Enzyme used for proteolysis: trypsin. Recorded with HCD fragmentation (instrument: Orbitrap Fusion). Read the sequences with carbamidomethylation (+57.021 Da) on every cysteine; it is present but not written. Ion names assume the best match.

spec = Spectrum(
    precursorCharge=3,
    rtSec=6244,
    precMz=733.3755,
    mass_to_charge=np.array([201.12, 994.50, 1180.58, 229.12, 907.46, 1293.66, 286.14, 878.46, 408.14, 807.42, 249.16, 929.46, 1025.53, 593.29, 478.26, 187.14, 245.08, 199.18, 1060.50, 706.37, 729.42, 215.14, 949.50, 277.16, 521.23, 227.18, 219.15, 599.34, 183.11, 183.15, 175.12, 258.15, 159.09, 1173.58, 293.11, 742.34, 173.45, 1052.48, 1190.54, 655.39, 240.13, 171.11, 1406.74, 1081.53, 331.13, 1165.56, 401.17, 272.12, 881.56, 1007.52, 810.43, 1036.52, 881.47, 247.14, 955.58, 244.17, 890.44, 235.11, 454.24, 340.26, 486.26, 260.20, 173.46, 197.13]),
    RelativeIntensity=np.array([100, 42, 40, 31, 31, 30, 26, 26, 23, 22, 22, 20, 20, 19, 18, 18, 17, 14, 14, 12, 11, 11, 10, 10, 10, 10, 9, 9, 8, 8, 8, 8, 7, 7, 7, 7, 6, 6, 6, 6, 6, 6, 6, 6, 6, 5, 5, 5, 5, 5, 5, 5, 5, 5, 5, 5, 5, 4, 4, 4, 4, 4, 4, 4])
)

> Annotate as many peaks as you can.
y_1+ = 175.12, b_2-H2O+ = 240.13, b_2+ = 258.15, internal-SQD = 331.13, y_4+ = 478.26, b_4+ = 486.26, y_5+ = 593.29, b_5+ = 599.34, y_6+ = 706.37, y_7+ = 807.42, y_8+ = 878.46, b_8+ = 929.46, y_9-H2O+ = 1007.52, y_9+ = 1025.53, b_9+ = 1060.50, b_10+ = 1173.58

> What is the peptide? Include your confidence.
  KEEVLSQDMLFATLDTTTR (99%)
Further peaks fit a co-eluting peptide: DLGVDEYILWSPTNRYEK, 3+, precursor 733.36. Ions: b_2+ = 229.12, b_3+ = 286.14, y_7+ = 907.46, y_8+ = 994.50, y_9+ = 1180.58, y_10+ = 1293.66, y_11+ = 1406.74